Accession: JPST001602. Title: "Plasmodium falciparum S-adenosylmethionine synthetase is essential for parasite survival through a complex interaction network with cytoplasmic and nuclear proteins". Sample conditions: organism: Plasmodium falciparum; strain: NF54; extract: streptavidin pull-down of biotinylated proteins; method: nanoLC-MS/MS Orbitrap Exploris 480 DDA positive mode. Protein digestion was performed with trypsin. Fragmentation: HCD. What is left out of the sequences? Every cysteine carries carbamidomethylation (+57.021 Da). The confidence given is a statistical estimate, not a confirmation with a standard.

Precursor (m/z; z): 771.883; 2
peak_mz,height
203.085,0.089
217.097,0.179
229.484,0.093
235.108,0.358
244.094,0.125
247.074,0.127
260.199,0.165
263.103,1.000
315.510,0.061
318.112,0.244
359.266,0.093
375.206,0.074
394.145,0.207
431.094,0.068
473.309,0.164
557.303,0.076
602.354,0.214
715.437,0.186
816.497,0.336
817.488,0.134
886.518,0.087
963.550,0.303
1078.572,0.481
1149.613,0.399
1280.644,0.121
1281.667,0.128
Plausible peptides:
  FDMADFTIENVLK (0.99)
Calculated mass: 1541.7436 Da
Matched intensity: 84%
Bond coverage: 10 of 12
Order not shown by the fragments: F1-D2, L12-K13
Fragment ions:
- b2, 263.103
- y9, 1078.572
- y10, 1149.613
- a2, 235.108
- y7, 816.497
- y8, 963.550
- DMA internal, 318.112
- y5, 602.354
- b3, 394.145
- y6, 715.437
- y2, 260.199
- y4, 473.309
- DM internal, 247.074
- EN internal, 244.094
- y11, 1280.644
- y3, 359.266
- MA internal, 203.085